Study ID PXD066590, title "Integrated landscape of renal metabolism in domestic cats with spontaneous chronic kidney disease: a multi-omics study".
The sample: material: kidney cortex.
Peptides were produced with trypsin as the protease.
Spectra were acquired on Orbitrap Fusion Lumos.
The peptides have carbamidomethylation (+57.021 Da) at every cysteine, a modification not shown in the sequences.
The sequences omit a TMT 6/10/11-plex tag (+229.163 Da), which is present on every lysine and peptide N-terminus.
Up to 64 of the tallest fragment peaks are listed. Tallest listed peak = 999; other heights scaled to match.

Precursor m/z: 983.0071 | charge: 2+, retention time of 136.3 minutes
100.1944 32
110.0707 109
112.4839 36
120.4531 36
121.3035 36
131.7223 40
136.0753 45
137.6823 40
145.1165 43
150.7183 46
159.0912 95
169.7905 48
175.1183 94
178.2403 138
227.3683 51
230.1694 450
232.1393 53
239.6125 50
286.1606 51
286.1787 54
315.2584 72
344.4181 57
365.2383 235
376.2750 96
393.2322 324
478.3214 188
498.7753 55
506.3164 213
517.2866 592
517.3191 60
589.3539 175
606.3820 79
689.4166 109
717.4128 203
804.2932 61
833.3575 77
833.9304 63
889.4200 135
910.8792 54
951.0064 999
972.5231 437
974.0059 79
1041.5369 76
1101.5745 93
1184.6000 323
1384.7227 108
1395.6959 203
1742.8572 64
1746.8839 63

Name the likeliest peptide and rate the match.
YIM[Oxidation]QPDGLAVDWVGR
Confidence: 99%

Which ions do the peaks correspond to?
175.12 y1
232.14 y2
517.29 y4
972.52 y9
1184.60 y11
393.23 b1
506.32 b2
1395.70 y13-CH4SO
589.35 b3-CH4SO
717.41 b4-CH4SO
1384.72 b11-CH4SO
365.24 a1
478.32 a2
951.01 precursor-CH4SO^2
974.01 precursor-H2O^2
136.08 imm(Y)
159.09 imm(W)
230.17 whole tag

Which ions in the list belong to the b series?
b1 and b2.